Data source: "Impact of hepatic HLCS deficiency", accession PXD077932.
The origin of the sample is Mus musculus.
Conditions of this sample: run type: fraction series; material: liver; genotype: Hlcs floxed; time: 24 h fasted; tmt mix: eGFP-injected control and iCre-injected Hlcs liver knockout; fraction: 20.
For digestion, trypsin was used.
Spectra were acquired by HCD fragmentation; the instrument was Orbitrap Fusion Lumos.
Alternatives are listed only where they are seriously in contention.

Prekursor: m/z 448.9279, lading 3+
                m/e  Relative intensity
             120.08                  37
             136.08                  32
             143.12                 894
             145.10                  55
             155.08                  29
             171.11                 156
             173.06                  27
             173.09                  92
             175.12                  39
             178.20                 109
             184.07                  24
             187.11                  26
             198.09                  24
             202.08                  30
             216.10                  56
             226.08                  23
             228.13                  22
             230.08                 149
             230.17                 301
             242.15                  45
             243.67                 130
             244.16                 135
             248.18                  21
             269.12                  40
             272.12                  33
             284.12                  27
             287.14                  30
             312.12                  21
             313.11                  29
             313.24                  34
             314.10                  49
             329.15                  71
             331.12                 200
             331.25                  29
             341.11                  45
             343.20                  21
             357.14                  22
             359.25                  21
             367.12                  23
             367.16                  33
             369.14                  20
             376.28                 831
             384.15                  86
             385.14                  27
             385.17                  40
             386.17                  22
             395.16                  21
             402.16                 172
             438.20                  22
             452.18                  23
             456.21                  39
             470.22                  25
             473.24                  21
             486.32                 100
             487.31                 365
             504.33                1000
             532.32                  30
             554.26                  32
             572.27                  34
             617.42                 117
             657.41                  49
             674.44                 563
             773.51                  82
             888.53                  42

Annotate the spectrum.
504.33 -> y2, 143.12 -> a2, 376.28 -> y1, 674.44 -> y4, 487.31 -> y2-NH3, 230.17 -> tag ion, 331.12 -> int(TND), 402.16 -> int(ATND), 171.11 -> b2, 230.08 -> int(ND), 244.16 -> y2-NH3++, 617.42 -> y3, 486.32 -> y2-H2O, 173.09 -> int(AT), 773.51 -> y5, 329.15 -> int(NDV), 216.10 -> int(TN), 145.10 -> int(AT-CO), 657.41 -> y4-NH3, 242.15 -> b3, 888.53 -> y6, 269.12 -> int(ATN-H2O), 572.27 -> b6, 272.12 -> int(DVG), 554.26 -> b6-H2O, 202.08 -> int(ND-CO), 287.14 -> int(ATN), 313.11 -> int(TND-H2O), 155.08 -> int(AT-H2O), 198.09 -> int(TN-H2O), 386.17 -> int(NDVG), 343.20 -> b4, 359.25 -> y1-NH3

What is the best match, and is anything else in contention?
- GIATNDVGIQK(+229.16) [very strong]

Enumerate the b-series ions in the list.
b2, b3, b4 and b6.

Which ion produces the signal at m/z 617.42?
m/z 617.42 is assigned as y3, that is, the last 3 residues (IQK), charge 1+.